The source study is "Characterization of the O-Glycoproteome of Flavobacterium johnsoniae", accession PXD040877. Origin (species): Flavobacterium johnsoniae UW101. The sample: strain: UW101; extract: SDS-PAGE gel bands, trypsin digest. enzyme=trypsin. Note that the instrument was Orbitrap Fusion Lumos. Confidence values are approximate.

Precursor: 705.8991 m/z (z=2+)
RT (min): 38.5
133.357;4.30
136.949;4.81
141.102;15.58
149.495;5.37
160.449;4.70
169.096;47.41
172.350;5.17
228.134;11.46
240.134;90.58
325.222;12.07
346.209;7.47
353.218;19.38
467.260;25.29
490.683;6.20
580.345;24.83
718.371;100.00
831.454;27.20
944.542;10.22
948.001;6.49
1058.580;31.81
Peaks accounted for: 346.209 is y4 | 718.371 is y8 | 831.454 is y9 +I | 944.542 is y10 +I | 1058.580 is y11 +N | 169.096 is b2 +(+26)-AA | 240.134 is b3 +A | 353.218 is b4 +I | 467.260 is b5 +N | 580.345 is b6 +I | 141.102 is a2 | 325.222 is a4 | 228.134 is int(IN)
Best match: (+26)-AAAINIIPSSTGAAK 0.90
PTMs: an acetaldehyde adduct on the N-terminus | Monoisotopic mass: 1409.7878 Da | Mass error: -3.0 ppm | Intensity explained: 92% | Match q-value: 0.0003 | Neutral mass: 1409.784 Da